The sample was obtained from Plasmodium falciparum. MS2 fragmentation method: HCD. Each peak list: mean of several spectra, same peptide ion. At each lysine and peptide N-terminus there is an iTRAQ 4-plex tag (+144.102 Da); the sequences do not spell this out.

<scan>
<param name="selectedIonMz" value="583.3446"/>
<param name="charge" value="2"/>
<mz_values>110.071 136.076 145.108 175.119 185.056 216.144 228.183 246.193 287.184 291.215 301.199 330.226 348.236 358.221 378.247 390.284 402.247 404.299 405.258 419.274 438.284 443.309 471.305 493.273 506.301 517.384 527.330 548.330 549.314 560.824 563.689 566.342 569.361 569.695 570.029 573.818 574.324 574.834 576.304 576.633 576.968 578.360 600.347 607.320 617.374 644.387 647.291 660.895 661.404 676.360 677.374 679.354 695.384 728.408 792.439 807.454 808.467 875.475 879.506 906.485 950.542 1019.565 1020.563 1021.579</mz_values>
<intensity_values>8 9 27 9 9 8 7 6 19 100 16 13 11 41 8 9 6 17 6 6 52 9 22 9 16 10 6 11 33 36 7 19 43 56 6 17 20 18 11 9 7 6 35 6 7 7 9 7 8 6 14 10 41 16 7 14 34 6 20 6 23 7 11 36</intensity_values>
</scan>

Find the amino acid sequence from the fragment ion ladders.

The precursor has m/z 583.3446 and charge 2+, which gives a neutral mass of 1164.675 Da.

Stepping through the y ions from the C-terminus, beginning from water plus a proton (19.018):
y1 291.215: +272.197 = K(+144.10)
y2 438.284: +147.069 = F
y3 566.342: +128.058 = Q
y4 695.384: +129.042 = E
y5 808.467: +113.083 = L/I
y6 879.506: +71.039 = A
y7 950.542: +71.036 = A
Gap between the last y ion and the whole peptide (MH+): 215.14 = A with the terminal +144.10

b series from the N-terminal end, starting value H+ (1.007):
b1 216.144: +215.137 = A with the terminal +144.10
b2 287.184: +71.040 = A
b3 358.221: +71.037 = A
b4 471.305: +113.084 = L/I
b5 600.347: +129.042 = E
b6 728.408: +128.061 = Q
b7 875.475: +147.067 = F
Mass difference, last b ion to MH+ minus H2O: 272.20 = K(+144.10)

The match is the peptide AAALEQFK. Its calculated mass is 1164.675 Da. The ladders do not distinguish L from I.

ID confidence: 99%
Assigned peaks: 145.108: intact tag; 216.144: b(1); 287.184: b(2); 291.215: y(1); 330.226: a(3); 358.221: b(3); 438.284: y(2); 443.309: a(4); 471.305: b(4); 548.330: y(3)-H2O; 549.314: y(3)-NH3; 566.342: y(3); 574.834: p-NH3(2+); 600.347: b(5); 677.374: y(4)-H2O; 695.384: y(4); 728.408: b(6); 808.467: y(5); 875.475: b(7); 879.506: y(6); 950.542: y(7)